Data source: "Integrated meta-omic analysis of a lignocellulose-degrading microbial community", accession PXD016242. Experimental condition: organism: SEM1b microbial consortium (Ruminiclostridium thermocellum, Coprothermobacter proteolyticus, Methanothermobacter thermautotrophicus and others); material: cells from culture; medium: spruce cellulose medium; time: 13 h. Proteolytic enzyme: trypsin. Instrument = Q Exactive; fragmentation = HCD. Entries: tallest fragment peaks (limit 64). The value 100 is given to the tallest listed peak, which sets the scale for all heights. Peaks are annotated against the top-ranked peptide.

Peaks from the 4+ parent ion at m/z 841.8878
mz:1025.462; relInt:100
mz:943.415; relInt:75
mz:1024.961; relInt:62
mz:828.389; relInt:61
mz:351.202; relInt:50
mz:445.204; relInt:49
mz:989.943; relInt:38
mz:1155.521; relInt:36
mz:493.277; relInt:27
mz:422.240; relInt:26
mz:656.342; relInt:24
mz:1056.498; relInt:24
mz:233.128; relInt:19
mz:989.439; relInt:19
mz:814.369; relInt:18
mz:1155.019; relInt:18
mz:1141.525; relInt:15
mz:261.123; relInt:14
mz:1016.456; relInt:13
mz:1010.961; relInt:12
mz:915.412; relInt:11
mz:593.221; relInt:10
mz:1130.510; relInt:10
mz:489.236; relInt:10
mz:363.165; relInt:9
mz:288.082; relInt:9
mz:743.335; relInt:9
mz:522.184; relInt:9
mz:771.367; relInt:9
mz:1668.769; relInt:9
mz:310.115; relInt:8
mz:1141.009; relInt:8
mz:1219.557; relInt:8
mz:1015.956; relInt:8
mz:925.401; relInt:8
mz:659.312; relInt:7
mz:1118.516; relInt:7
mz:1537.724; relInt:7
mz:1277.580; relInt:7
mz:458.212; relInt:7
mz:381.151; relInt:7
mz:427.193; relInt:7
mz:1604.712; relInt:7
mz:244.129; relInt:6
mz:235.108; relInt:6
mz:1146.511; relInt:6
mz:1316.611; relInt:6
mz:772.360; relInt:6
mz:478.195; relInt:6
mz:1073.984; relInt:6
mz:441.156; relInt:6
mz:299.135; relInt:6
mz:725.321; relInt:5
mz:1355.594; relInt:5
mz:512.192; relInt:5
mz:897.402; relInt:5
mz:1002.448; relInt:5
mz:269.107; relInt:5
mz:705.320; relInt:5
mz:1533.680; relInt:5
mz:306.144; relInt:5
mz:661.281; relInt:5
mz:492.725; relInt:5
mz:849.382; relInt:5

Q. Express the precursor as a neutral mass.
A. Using (m/z − 1.00728) × 4, the mass is 3363.522 Da.

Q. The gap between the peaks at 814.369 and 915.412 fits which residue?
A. The observed gap, 101.043, agrees with the residue mass of threonine (T), 101.048.

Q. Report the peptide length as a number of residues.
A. Residues: 31.

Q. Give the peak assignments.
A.
351.202	y3
422.240	y4
493.277	y5
656.342	y6
771.367	y7
828.389	y8
943.415	y9
1056.498	y10
1219.557	y11
1316.611	y12
445.204	b4
743.335	b7
814.369	b8
915.412	b9
458.212	b9++
1002.448	b10
1130.510	b11
1277.580	b12
1537.724	b14
1668.769	b15
989.439	b18++
1024.961	b19++
1155.019	b21++
925.401	y9-H2O
427.193	b4-H2O
725.321	b7-H2O
363.165	b7-H2O++
897.402	b9-H2O
492.725	b10-H2O++
1015.956	b19-H2O++
1016.456	b19-NH3++
1146.511	b21-NH3++
233.128	PY-CO internal
235.108	YA internal
261.123	PY internal
269.107	MH internal
288.082	DGD internal
299.135	PNS internal
306.144	YAA internal
310.115	HGD internal
381.151	HGDA internal
441.156	MHGD internal
489.236	PYLD internal
661.281	PYLDGD internal
989.943	b18++ isotope
1025.462	b19++ isotope
1155.521	b21++ isotope

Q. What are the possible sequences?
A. KSNDPNSATSQFFIMHGDAPYLDGDYAAFGK (99%)

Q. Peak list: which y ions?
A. y3, y4, y5, y6, y7, y8, y9, y10, y11 and y12.

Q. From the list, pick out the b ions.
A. b4, b7, b8, b9, b10, b11, b12, b14, b15, b18, b19 and b21.

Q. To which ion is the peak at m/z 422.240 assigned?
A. m/z 422.240 represents y4, namely the last 4 residues (AFGK), charge 1+.

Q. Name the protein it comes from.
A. Peptidyl-prolyl cis-trans isomerase (Cthe_0068, A3DBI0, Acetivibrio thermocellus), residues 130 to 160.